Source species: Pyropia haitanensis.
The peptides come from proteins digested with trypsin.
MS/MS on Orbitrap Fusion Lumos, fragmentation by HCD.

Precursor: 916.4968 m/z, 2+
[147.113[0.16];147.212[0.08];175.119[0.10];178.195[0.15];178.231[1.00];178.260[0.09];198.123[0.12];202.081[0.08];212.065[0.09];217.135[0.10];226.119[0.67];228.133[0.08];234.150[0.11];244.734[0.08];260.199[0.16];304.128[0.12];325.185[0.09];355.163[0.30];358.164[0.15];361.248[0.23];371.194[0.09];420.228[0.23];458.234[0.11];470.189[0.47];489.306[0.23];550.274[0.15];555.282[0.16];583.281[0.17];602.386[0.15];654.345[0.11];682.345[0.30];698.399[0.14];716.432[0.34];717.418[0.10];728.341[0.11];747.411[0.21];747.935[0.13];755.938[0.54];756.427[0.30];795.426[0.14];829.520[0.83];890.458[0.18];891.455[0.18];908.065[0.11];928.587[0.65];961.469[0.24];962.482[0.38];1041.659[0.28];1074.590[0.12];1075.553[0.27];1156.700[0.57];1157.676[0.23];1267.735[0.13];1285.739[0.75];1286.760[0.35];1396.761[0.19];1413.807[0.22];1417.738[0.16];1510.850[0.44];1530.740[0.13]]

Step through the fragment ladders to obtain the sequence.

The neutral mass is 1830.979 Da for the 2+ precursor at m/z 916.4968.

y ions read from the C-terminal end; the starting point is water plus a proton (19.018):
y1 147.113: +128.095 = K
y2 260.199: +113.086 = L/I
y3 361.248: +101.049 = T
y4 489.306: +128.058 = Q
y5 602.386: +113.080 = L/I
y6 716.432: +114.046 = N
y7 829.520: +113.088 = L/I
y8 928.587: +99.067 = V
y9 1041.659: +113.072 = L/I
y10 1156.700: +115.041 = D
y11 1285.739: +129.039 = E
y12 1413.807: +128.068 = Q
y13 1510.850: +97.043 = P
From the final y ion to the whole peptide (MH+): 321.14 = a gap (residues unknown)

So far the sequence reads <gap 321.14>PQEDLVLNLQTLK, with masses in place of the unread parts. L stands for leucine or isoleucine, which have the same mass.

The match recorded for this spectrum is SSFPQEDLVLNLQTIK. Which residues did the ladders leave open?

321.14: SSF, 321.132 by calculation
Calculated mass 1830.973 Da; observed 1830.979 Da.

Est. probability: 0.99
Peak annotations: y1 147.11, int(PQ-CO) 198.12, int(PQ) 226.12, y2 260.20, b3-H2O 304.13, int(PQE) 355.16, int(EDL) 358.16, y3 361.25, int(PQED) 470.19, y4 489.31, y5 602.39, int(PQEDLV) 682.35, y12-H2O^2+ 698.40, y6 716.43, y13-NH3^2+ 747.41, y13^2+ 755.94, y7 829.52, y8 928.59, y9 1041.66, y10 1156.70, y11-H2O 1267.74, y11 1285.74, y12-NH3 1396.76, y12 1413.81, y13 1510.85